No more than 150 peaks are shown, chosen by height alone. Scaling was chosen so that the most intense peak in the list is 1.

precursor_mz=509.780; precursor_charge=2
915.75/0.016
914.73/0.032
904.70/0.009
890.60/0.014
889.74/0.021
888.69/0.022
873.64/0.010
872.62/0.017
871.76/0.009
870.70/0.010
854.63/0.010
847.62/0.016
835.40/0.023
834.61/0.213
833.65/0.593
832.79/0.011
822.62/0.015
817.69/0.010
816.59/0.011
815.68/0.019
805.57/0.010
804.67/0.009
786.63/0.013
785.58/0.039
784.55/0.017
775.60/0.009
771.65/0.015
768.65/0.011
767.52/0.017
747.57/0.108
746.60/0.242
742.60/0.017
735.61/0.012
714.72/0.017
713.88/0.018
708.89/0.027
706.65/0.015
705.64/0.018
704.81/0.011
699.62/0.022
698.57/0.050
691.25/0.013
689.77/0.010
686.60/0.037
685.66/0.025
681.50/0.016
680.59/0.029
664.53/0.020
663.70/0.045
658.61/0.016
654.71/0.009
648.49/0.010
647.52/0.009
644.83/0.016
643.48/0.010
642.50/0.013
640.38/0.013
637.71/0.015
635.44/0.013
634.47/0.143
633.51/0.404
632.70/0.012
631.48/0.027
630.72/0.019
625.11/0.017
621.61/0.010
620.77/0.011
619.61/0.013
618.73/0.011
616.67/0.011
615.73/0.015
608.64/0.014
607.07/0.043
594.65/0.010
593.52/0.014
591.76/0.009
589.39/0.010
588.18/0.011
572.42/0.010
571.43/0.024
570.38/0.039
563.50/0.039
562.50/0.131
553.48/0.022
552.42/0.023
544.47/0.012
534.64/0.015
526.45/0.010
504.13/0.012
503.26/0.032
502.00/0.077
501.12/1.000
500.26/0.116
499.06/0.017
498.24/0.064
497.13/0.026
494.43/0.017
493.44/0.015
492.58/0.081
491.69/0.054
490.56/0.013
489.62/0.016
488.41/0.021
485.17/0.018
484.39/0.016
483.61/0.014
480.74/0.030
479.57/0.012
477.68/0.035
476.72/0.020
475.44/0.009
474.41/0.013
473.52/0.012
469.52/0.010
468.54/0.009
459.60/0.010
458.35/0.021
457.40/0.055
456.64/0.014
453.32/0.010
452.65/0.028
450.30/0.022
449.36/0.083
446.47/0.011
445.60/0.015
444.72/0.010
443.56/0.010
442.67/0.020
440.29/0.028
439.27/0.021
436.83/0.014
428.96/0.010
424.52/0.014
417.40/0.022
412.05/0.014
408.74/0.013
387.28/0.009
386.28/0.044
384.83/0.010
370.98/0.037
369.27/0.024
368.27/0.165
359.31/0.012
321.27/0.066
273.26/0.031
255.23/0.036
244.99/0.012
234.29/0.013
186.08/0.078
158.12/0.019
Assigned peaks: [(321.27, "y3 +SSK"), (449.36, "y4 +Q"), (562.50, "y5 +L"), (633.51, "y6 +A"), (746.60, "y7 +I"), (833.65, "y8 +S"), (417.40, "y8^2"), (273.26, "b3 +NAS"), (386.28, "b4 +I"), (457.40, "b5 +A"), (570.38, "b6 +L"), (698.57, "b7 +Q"), (785.58, "b8 +S"), (255.23, "b3-H2O"), (368.27, "b4-H2O"), (440.29, "b5-NH3"), (552.42, "b6-H2O"), (680.59, "b7-H2O"), (501.12, "precursor-H2O^2"), (387.28, "b4 M+1"), (450.30, "y4 M+1"), (458.35, "b5 M+1"), (563.50, "y5 M+1"), (634.47, "y6 M+1"), (699.62, "b7 M+1"), (747.57, "y7 M+1"), (786.63, "b8 M+1"), (834.61, "y8 M+1")]
Peptide: NASIALQSSK [0.99]
Modifications: none; Intensity explained: 61%; Observed mass: 1017.545 Da

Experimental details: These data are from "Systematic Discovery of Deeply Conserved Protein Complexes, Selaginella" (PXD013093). The analysed material came from Selaginella moellendorffii. Sample details: run type: fraction series; material: green tissue; extract: native protein extract, size exclusion chromatography; fraction: SEC fraction 06. The proteins had been digested by trypsin. The instrument was Orbitrap Fusion Lumos. Fragment m/z values are accurate only to about 0.5.